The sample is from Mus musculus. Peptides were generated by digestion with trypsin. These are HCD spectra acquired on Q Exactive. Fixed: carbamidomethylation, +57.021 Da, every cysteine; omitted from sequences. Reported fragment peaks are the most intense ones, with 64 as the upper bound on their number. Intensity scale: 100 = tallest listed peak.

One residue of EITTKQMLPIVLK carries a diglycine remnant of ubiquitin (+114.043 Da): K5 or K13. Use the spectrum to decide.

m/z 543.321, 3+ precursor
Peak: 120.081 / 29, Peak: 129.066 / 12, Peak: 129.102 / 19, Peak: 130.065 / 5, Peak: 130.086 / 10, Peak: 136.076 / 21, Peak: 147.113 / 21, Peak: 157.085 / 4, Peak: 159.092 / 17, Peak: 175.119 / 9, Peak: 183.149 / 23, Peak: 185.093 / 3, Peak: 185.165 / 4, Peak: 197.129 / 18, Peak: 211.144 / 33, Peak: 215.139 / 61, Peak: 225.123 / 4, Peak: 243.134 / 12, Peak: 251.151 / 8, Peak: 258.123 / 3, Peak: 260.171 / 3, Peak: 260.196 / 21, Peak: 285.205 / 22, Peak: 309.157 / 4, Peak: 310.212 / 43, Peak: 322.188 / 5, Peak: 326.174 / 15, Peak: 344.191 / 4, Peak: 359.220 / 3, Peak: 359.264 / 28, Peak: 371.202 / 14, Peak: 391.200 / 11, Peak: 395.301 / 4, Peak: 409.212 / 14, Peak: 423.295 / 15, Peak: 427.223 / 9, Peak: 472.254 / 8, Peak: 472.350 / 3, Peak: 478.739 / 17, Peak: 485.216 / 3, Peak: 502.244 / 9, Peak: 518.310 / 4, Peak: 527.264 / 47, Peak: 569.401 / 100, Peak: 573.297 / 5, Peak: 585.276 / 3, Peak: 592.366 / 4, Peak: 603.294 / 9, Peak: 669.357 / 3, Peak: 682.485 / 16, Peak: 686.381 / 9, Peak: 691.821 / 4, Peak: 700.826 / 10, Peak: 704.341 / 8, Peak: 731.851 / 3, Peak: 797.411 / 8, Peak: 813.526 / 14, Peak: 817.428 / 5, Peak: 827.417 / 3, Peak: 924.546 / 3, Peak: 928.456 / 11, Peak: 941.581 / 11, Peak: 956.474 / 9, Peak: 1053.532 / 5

y5++ at 285.205, y3 at 359.264 and y5 at 569.401 can be explained by K5 but not by K13. The site of modification is K5; the peptide is EITTK[GG]QMLPIVLK.

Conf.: confident
Assignments:
129.102	y1-H2O
130.086	y1-NH3
147.113	y1
183.149	LP-CO internal
211.144	LP internal
215.139	a2
225.123	b2-H2O
243.134	b2
260.196	y2
285.205	y5++
310.212	PIV internal
326.174	b3-H2O
344.191	b5++
359.264	y3
371.202	K[GG]Q internal
423.295	LPIV internal
427.223	b4-H2O
472.254	TK[GG]Q internal
472.350	y4
502.244	K[GG]QM internal
569.401	y5
573.297	TTK[GG]Q internal
592.366	y9++
603.294	TK[GG]QM internal
669.357	b5-H2O
682.485	y6
797.411	b6-H2O
813.526	y7
924.546	y8-NH3
928.456	b7-H2O
941.581	y8